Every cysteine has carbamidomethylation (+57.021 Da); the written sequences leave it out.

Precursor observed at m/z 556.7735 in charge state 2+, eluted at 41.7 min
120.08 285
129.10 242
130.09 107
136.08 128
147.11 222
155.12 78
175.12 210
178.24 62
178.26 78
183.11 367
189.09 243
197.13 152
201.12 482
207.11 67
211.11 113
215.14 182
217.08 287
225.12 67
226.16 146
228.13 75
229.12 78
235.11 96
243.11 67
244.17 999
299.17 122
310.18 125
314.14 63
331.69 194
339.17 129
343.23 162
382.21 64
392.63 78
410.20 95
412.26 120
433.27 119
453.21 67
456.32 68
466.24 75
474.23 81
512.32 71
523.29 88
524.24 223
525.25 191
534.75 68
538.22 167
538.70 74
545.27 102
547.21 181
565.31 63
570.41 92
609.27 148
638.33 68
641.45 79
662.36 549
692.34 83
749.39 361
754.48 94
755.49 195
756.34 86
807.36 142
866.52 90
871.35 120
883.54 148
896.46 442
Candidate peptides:
* SEFSPVQYR: almost certain, 99%
Chemical formula: C50H73N13O16
Bonds covered: 6 of 8
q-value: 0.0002
Measured neutral mass: 1111.532 Da
Termini: one end was not made by the enzyme
Order not fixed by the main ion series: S1-E2, Q7-Y8
Fragment matches:
120.08 285 imm. F
129.10 242 n/a
130.09 107 n/a
136.08 128 imm. Y
147.11 222 n/a
155.12 78 n/a
175.12 210 y1
178.24 62 n/a
178.26 78 n/a
183.11 367 n/a
189.09 243 a2
197.13 152 n/a
201.12 482 n/a
207.11 67 n/a
211.11 113 n/a
215.14 182 n/a
217.08 287 b2
225.12 67 n/a
226.16 146 n/a
228.13 75 n/a
229.12 78 n/a
235.11 96 n/a
243.11 67 n/a
244.17 999 n/a
299.17 122 n/a
310.18 125 n/a
314.14 63 n/a
331.69 194 y5 2+
339.17 129 n/a
343.23 162 n/a
382.21 64 n/a
392.63 78 n/a
410.20 95 n/a
412.26 120 n/a
433.27 119 n/a
453.21 67 n/a
456.32 68 n/a
466.24 75 y3
474.23 81 n/a
512.32 71 n/a
523.29 88 n/a
524.24 223 n/a
525.25 191 n/a
534.75 68 n/a
538.22 167 n/a
538.70 74 n/a
545.27 102 n/a
547.21 181 n/a
565.31 63 y4
570.41 92 n/a
609.27 148 n/a
638.33 68 n/a
641.45 79 n/a
662.36 549 y5
692.34 83 n/a
749.39 361 y6
754.48 94 n/a
755.49 195 n/a
756.34 86 n/a
807.36 142 n/a
866.52 90 n/a
871.35 120 n/a
883.54 148 n/a
896.46 442 y7

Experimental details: Taxon: Moorella thermoacetica ATCC 39073. For digestion, trypsin was used. MS instrument: Orbitrap Fusion Lumos | fragmentation: HCD.